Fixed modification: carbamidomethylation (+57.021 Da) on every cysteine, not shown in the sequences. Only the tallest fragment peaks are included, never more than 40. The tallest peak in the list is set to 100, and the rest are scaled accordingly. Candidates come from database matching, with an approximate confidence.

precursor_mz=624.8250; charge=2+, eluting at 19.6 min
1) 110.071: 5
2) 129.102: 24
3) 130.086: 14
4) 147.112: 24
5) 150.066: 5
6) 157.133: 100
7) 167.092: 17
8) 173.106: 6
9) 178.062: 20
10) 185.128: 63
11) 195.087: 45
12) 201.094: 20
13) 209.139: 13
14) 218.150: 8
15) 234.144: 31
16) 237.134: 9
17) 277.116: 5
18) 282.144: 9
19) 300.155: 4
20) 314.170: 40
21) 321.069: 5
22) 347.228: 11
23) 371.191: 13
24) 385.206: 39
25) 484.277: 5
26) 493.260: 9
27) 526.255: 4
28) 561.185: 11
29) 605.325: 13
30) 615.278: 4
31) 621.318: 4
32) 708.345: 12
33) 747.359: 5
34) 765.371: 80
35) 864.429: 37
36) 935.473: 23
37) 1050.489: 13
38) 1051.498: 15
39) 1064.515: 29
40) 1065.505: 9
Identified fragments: {"y1": 147.112, "y5": 493.260, "y6": 621.318, "y7": 708.345, "y8": 765.371, "y9": 864.429, "y10": 935.473, "y11": 1064.515, "b2": 185.128, "b3": 314.170, "b4": 385.206, "b5": 484.277, "y1-H2O": 129.102, "y1-NH3": 130.086, "y8-H2O": 747.359, "a2": 157.133, "int EAV-H2O": 282.144, "int EAV": 300.155}
Top candidate: AIEAVGSQSGTTK, 99%
Modifications: none | Elemental formula: C51H89N15O21 | Mass error: -0.2 ppm | Matched intensity: 65% | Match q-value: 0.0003 | Precursor neutral mass: 1247.635 Da | Order taken from the database: A1-I2, S9-T12

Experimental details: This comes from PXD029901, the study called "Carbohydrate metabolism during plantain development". Organism(s): Musa AAB Group. Recorded for this sample: material: fruit pulp; extract: phenol extraction, ammonium acetate precipitation, tryptic digest. Digestion protease: trypsin. What were the spectra measured on? Q Exactive.